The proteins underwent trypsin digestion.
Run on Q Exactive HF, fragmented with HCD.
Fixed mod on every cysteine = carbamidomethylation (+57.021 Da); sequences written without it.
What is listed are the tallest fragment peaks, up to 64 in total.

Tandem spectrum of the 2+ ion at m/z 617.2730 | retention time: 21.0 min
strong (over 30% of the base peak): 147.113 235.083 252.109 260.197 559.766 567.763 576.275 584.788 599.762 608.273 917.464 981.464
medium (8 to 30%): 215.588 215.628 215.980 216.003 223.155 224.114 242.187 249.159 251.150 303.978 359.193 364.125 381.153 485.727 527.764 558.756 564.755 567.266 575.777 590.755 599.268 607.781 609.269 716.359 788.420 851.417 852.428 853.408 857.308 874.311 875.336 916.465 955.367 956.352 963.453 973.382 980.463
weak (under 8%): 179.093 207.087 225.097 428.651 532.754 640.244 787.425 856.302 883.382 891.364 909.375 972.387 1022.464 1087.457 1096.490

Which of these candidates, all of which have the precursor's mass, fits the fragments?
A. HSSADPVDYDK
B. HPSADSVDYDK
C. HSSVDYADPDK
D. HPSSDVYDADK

C, namely HSSVDYADPDK. The matched b and y ions number 4 for A, 3 for B, 6 for C and 3 for D.

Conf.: 0.95
Peak labels:
precursor-18(2+)	608.273
y1	147.113
y3	359.193
b8	875.336
b9	972.387
b2-18	207.087
b2	225.097
y10	1096.490